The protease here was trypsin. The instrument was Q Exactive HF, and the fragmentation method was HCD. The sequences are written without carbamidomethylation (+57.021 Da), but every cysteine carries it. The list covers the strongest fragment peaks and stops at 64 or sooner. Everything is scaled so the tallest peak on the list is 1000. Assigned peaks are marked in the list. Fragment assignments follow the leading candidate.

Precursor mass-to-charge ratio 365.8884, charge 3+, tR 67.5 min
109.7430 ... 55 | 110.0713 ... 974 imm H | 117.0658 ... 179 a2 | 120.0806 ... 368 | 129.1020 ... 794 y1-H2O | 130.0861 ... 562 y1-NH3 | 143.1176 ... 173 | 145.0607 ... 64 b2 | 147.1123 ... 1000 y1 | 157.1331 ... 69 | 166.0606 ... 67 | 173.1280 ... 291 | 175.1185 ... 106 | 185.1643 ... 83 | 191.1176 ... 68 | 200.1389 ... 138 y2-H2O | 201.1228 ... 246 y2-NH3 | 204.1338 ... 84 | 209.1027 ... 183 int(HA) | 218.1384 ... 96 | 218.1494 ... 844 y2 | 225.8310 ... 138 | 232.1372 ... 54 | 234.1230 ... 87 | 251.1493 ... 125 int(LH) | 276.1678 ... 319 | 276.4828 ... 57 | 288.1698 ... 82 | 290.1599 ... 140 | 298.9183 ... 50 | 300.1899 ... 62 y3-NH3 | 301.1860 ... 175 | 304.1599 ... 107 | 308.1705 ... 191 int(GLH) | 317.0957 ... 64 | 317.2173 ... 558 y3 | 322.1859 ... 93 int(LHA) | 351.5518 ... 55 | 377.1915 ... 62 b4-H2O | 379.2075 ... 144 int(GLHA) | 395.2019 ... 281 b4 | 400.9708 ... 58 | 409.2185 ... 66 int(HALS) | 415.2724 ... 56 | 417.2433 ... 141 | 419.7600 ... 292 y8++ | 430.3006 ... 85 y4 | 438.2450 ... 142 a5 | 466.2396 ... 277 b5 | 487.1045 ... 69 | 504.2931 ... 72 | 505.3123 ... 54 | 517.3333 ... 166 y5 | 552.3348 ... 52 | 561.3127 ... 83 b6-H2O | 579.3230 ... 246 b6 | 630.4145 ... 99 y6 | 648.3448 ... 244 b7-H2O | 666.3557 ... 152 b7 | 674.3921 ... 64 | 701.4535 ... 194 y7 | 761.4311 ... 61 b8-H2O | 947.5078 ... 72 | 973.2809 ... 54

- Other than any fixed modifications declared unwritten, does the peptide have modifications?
  No modification to report.

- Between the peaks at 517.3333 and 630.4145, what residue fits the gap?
  The residue mass of leucine or isoleucine (L/I) is 113.0841, which matches the gap of 113.0812.

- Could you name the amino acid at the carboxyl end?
  Lysine, symbol K.

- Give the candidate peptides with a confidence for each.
  SGLHALSIVAK, 99%

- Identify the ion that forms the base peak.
  Peak m/z 147.1123 -> y1: the last residue (K), charge 1+.

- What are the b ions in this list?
  b2, b4, b5, b6 and b7.

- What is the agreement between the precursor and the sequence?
  Expected m/z 365.8889; deviation -1.3 ppm.